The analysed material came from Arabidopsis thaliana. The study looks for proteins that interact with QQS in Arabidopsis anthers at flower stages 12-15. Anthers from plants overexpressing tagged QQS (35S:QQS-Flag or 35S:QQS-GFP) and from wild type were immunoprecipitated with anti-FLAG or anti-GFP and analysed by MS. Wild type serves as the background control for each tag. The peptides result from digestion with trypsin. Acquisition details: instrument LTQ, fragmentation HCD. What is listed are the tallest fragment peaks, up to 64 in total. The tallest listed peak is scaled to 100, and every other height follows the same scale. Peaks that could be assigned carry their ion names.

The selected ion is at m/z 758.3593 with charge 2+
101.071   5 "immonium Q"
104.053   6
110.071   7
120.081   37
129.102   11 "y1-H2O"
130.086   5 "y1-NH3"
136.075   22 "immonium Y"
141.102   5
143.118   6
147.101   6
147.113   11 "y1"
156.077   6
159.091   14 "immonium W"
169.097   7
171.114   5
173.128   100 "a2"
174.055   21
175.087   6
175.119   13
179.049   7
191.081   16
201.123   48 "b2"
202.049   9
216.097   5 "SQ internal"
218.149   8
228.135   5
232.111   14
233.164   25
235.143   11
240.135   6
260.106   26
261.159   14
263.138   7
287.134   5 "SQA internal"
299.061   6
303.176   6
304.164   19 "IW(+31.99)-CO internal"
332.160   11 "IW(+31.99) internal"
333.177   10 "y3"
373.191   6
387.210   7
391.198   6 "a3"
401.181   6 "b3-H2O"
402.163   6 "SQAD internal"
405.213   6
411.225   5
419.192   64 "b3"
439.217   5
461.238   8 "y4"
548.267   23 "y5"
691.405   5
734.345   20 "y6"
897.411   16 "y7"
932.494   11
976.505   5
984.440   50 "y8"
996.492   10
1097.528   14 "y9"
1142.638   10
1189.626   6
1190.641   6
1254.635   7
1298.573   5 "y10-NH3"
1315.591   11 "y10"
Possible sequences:
1. SIW(+31.99)ISYWSQADK [0.90]
Modifications: dioxidation on W3 | Precursor error: -0.1 ppm | Bonds covered: 9 of 11 | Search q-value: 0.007 | Stretches of unproven order: S1-I2, A10-D11